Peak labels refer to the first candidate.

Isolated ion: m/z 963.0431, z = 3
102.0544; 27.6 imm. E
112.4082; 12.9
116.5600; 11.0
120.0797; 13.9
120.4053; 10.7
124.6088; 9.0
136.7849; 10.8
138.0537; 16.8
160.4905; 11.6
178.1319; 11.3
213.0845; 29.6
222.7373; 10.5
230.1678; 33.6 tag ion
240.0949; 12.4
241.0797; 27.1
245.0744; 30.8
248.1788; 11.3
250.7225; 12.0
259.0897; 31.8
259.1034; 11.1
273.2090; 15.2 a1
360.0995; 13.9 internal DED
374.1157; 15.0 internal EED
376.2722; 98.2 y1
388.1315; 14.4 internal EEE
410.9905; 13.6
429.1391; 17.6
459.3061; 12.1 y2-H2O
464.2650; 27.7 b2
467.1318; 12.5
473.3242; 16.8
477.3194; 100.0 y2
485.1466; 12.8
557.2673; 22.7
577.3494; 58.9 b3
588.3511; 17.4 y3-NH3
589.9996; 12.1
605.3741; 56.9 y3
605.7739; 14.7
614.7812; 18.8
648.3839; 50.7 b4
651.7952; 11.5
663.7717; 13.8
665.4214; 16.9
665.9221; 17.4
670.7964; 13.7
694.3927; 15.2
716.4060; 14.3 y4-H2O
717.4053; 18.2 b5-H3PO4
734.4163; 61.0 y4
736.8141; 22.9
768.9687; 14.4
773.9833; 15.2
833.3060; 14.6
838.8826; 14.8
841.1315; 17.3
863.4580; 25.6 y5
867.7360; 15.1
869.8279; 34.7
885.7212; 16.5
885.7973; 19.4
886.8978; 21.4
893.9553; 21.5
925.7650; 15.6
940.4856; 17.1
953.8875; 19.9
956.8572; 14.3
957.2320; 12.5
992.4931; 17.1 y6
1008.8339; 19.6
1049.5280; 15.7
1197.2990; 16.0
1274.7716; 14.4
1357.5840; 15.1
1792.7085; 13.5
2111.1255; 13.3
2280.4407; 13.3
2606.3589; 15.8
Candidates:
1) [+229.1629]-AYLAS[+79.9663]S[+79.9663]S[+79.9663]EEDEDEEEEQTK[+229.1629] (0.90)
Modified residues: a TMT 6/10/11-plex tag on the N-terminus, phosphorylation on S5, phosphorylation on S6, phosphorylation on S7 and a TMT 6/10/11-plex tag on K19
Calculated monoisotopic mass: 2886.1064 Da
Mass error: +0.4 ppm
Protein: ESF1 homolog (esf1, B8JKQ1)
Protein's organism: Danio rerio
Residues whose order the peaks leave open: A1-Y2, S5-E13

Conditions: This one is from Danio rerio. The study asks how loss of the fatty acid elongase elovl6 rewires lipid and glucose metabolism in zebrafish liver. Livers of wild-type and elovl6 knockout fish (three fish pooled per sample, three samples per genotype) were analysed by transcriptomics, TMT proteomics and TMT phosphoproteomics. These runs are high-pH fractions of one TMT-labelled, phosphopeptide-enriched pool holding both genotypes. The sample: material: liver; extract: IMAC phosphopeptide enrichment; tmt mix: wild type and elovl6 knockout livers. For digestion, trypsin was used. Spectra from Q Exactive Plus, fragmentation method HCD.